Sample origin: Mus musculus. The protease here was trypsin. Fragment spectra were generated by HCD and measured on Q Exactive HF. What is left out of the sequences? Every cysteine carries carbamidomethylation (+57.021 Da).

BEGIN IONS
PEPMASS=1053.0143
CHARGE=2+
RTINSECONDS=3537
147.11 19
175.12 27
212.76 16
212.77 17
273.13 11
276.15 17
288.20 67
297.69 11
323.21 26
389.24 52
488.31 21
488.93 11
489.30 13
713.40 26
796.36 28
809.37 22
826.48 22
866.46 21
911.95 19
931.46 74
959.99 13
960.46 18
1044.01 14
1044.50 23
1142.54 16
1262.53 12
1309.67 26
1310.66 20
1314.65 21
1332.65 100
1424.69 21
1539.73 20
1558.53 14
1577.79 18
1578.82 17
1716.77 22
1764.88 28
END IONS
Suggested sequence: WGPPKDDGGSEITNYVLEK (99%)
PTMs: none | Chemical formula: C94H141N23O32 | Mass error: +1.3 ppm | Explained intensity: 49% | Cleavages seen: 11 of 18 | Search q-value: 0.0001 | Observed mass: 2104.014 Da | Residues the ladder does not order: P4-K5, G8-I12, T13-Y15
Peaks accounted for: 931.46 [y17^2+], 389.24 [y3], 1764.88 [y16], 796.36 [b7], 1309.67 [y12], 323.21 [internal-PPK], 1044.50 [precursor-NH3^2+], 1716.77 [b16], 809.37 [b15^2+], 1424.69 [y13], 866.46 [y7], 488.31 [y4], 1539.73 [y14], 147.11 [y1], 276.15 [y2], 1044.01 [precursor-H2O^2+], 959.99 [y18^2+]